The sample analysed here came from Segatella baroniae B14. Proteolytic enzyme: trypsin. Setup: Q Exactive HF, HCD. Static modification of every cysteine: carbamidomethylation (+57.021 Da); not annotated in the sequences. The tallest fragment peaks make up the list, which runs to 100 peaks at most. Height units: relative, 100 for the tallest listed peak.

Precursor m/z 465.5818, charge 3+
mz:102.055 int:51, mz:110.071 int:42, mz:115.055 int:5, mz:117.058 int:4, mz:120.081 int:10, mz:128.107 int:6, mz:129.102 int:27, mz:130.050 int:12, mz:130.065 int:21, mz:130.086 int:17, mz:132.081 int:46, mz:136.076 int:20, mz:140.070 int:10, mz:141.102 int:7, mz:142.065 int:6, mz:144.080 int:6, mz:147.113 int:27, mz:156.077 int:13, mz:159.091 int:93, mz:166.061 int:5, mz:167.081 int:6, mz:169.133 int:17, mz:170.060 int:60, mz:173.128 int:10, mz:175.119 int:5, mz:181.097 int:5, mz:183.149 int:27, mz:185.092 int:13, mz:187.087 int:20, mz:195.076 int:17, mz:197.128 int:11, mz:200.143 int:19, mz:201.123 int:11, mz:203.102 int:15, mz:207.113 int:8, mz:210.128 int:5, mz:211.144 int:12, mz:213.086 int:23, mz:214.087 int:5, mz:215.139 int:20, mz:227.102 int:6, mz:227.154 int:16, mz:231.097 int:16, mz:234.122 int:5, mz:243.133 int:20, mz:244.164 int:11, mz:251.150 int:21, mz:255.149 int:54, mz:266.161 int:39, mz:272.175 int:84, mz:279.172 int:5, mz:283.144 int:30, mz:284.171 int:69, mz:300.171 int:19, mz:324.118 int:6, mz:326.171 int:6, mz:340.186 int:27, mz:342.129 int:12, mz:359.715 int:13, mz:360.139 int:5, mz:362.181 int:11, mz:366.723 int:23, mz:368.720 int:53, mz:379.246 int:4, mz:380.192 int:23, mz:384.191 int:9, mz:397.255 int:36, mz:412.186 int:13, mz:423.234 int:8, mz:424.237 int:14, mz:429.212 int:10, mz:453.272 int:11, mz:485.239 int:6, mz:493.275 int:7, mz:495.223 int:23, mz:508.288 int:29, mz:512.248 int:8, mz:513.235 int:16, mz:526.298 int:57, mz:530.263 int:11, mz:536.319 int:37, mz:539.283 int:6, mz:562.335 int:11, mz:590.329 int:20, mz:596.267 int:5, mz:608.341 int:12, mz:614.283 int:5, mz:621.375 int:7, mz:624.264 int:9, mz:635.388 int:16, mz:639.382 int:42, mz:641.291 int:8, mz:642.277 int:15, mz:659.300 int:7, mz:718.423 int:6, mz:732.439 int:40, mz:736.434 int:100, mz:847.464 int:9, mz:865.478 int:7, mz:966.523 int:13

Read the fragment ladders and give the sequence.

The 3+ precursor ion, m/z 465.5818, has neutral mass 1393.724 Da.

With water plus a proton (19.018) as the starting point, the y ladder from the C-terminus reads:
y1 147.113: +128.095 = K
y2 284.171: +137.058 = H
y3 397.255: +113.084 = L/I
y4 526.298: +129.043 = E
y5 639.382: +113.084 = L/I
y6 736.434: +97.052 = P
y7 865.478: +129.044 = E
y8 966.523: +101.045 = T
Subtracting the last y ion from MH+: 428.21 = a stretch of undetermined residues

b series, read from the N-terminus, beginning at a proton (1.007):
b2 300.171: +299.164 = a gap consistent with L/I + W
b3 429.212: +129.041 = E
b4 530.263: +101.051 = T
b5 659.300: +129.037 = E

Together the steps give {299.164}ETEPLELHK, with each open stretch written as its mass. L is written for L/I.

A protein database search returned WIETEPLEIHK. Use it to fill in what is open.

299.164 Da is WI, whose residues add up to 299.163.
The whole peptide comes to 1393.724 Da, against 1393.724 measured.

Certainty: 0.99
What each peak is: {"102.055": "immonium E", "110.071": "immonium H", "129.102": "y1-H2O", "130.086": "y1-NH3", "147.113": "y1", "159.091": "immonium W", "183.149": "internal PL-CO", "203.102": "internal ET-CO", "211.144": "internal PL", "213.086": "internal ET-H2O", "214.087": "internal ET-H2O 13C", "215.139": "internal IE-CO", "227.102": "internal EP", "231.097": "internal ET", "243.133": "internal IE", "251.150": "internal IH", "266.161": "y2-H2O", "272.175": "a2", "284.171": "y2", "300.171": "b2", "340.186": "internal EPL", "342.129": "internal ETE-H2O", "359.715": "y6-H2O 2+", "360.139": "internal ETE", "362.181": "internal EIH-H2O", "368.720": "y6 2+", "379.246": "y3-H2O", "380.192": "internal EIH", "397.255": "y3", "424.237": "y7-H2O 2+", "429.212": "b3", "453.272": "internal PLEI", "493.275": "internal LEIH", "508.288": "y4-H2O", "512.248": "b4-H2O", "526.298": "y4", "530.263": "b4", "539.283": "y9-H2O 2+", "590.329": "internal PLEIH", "621.375": "y5-H2O", "639.382": "y5", "641.291": "b5-H2O", "659.300": "b5", "718.423": "y6-H2O", "736.434": "y6", "847.464": "y7-H2O", "865.478": "y7", "966.523": "y8"}